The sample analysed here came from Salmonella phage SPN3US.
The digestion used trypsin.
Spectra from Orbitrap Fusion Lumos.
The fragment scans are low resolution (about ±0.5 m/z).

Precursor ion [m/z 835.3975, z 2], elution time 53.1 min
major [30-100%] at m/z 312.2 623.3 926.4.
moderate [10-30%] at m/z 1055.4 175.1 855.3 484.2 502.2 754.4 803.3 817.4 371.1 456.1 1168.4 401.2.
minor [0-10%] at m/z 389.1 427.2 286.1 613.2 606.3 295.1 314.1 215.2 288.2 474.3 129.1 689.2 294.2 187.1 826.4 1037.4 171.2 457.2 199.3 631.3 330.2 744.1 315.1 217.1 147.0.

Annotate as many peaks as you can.
| m/z | ion |
|---|---|
| 175.1 | y1 |
| 312.2 | y2 |
| 427.2 | y3 |
| 623.3 | y5 |
| 754.4 | y6 |
| 855.3 | y7 |
| 926.4 | y8 |
| 1055.4 | y9 |
| 1168.4 | y10 |
| 171.2 | b2 |
| 286.1 | b3 |
| 401.2 | b4 |
| 502.2 | b5 |
| 294.2 | y2-H2O |
| 295.1 | y2-NH3 |
| 606.3 | y5-NH3 |
| 1037.4 | y9-H2O |
| 484.2 | b5-H2O |
| 474.3 | a5 |
| 826.4 | precursor-H2O(2+) |

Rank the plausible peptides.
  IGDDTLEATMPVDHR (prob. 99%)

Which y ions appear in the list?
y1, y2, y3, y5, y6, y7, y8, y9 and y10.

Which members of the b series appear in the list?
b2, b3, b4 and b5.